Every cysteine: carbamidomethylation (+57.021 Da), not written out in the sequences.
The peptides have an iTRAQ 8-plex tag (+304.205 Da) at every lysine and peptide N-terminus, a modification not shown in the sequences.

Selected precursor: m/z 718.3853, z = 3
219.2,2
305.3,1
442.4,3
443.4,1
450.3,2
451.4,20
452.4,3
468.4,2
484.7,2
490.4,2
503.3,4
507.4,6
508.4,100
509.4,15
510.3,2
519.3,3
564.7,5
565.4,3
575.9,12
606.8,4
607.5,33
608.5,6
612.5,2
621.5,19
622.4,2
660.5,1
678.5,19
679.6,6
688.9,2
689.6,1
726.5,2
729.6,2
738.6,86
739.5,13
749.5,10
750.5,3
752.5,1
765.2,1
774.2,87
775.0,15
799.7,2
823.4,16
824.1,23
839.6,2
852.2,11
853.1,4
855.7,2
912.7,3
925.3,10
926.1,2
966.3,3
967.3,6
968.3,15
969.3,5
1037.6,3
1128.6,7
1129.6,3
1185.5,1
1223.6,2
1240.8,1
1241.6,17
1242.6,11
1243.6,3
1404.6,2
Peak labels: y1 +K at 451.4, y2 +G at 508.4, y3 +V at 607.5, y4 +A at 678.5, y5 +A at 749.5, y6 +Y at 912.7, b1 +Y at 468.4, b4 +EEL at 839.6, b6 +EC at 1128.6, b7 +L at 1241.6, b7 2+ at 621.5, b9 2+ +YA at 738.6, b10 2+ +A at 774.2, b11 2+ +V at 823.4, b12 2+ +G at 852.2, b7-H2O at 1223.6, b9-H2O 2+ at 729.6, y1 iso1 at 452.4, y2 iso1 at 509.4, y3 iso1 at 608.5, y4 iso1 at 679.6, y5 iso1 at 750.5, b6 iso1 at 1129.6, b7 iso1 at 1242.6
Top candidate: YEELECLYAAVGK
Estimated confidence: 0.99
Mass error: +0.2 ppm; Share of listed intensity explained: 73%; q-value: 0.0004; Order not fixed by the main ion series: E2-L4, E5-C6

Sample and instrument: Species: Rattus rattus. The digestion used trypsin. Note that the data were acquired on LTQ Orbitrap Velos with CID fragmentation. Fragments were measured at unit resolution, so match them within 0.5 m/z.